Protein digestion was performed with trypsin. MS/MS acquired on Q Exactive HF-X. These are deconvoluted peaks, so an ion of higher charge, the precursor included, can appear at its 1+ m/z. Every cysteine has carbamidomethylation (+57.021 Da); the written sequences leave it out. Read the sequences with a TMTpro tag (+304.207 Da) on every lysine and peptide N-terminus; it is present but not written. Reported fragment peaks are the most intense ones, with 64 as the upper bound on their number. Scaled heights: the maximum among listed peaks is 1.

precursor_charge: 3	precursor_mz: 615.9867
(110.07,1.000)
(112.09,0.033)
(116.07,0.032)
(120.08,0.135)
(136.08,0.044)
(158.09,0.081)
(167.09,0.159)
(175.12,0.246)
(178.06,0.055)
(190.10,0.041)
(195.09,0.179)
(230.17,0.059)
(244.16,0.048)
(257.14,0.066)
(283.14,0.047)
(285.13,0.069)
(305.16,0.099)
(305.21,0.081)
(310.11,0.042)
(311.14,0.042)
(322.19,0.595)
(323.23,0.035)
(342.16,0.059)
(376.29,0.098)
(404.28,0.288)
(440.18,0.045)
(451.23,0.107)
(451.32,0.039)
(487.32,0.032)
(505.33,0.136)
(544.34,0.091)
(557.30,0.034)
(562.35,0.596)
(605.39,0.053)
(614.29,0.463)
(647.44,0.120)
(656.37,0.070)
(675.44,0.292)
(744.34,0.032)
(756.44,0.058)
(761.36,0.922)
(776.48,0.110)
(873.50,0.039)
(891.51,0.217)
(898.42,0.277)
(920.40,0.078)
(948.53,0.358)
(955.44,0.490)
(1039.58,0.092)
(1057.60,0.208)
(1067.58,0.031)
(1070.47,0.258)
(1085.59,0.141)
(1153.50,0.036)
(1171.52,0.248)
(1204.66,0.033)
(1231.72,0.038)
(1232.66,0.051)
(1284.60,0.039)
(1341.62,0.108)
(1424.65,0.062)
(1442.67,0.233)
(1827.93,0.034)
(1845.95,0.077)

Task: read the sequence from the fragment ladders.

The neutral mass of the precursor (m/z 615.9867, 3+) is 1844.938 Da.

y ladder as read from the C-terminus, with water plus a proton (19.018) as the base:
y1 175.12: +156.10 = R
y2 322.19: +147.07 = F
y3 451.23: +129.04 = E
y4 614.29: +163.06 = Y
y5 761.36: +147.07 = F
y6 898.42: +137.06 = H
y7 955.44: +57.02 = G
y8 1070.47: +115.03 = D
y9 1171.52: +101.05 = T
y10 1284.60: +113.08 = L/I
y11 1341.62: +57.02 = G
y12 1442.67: +101.05 = T
Remainder from the last y ion to MH+: 403.28 = V with the terminal +304.21

b series, N-terminal end first, starting from the mass of a proton (1.007):
b1 404.28: +403.27 = V with the terminal +304.21
b2 505.33: +101.05 = T
b3 562.35: +57.02 = G
b4 675.44: +113.09 = L/I
b5 776.48: +101.04 = T
b6 891.51: +115.03 = D
b7 948.53: +57.02 = G
b8 1085.59: +137.06 = H
b9 1232.66: +147.07 = F

The peptide that matches is VTGLTDGHFYEFR, with a calculated mass of 1844.938 Da. Telling L from I takes more than these masses.

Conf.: 99%
Fragment annotation: 175.12 (y1+), 322.19 (y2+), 451.23 (y3+), 614.29 (y4+), 761.36 (y5+), 898.42 (y6+), 955.44 (y7+), 1070.47 (y8+), 1171.52 (y9+), 1284.60 (y10+), 1341.62 (y11+), 1442.67 (y12+), 404.28 (b1+), 505.33 (b2+), 562.35 (b3+), 675.44 (b4+), 776.48 (b5+), 891.51 (b6+), 948.53 (b7+), 1085.59 (b8+), 1232.66 (b9+), 158.09 (y1-NH3+), 305.16 (y2-NH3+), 744.34 (y5-NH3+), 1153.50 (y9-H2O+), 1424.65 (y12-H2O+), 487.32 (b2-H2O+), 544.34 (b3-H2O+), 873.50 (b6-H2O+), 1067.58 (b8-H2O+), 376.29 (a1+), 647.44 (a4+), 1057.60 (a8+), 1204.66 (a9+), 1845.95 (precursor+), 167.09 (int GH-CO), 195.09 (int GH), 257.14 (int HF-CO), 283.14 (int FY-CO), 285.13 (int HF), 310.11 (int DGH), 311.14 (int FY), 342.16 (int GHF), 440.18 (int FYE), 110.07 (imm(H)), 112.09 (imm(R-NH3)), 120.08 (imm(F)), 136.08 (imm(Y)), 305.21 (intact tag)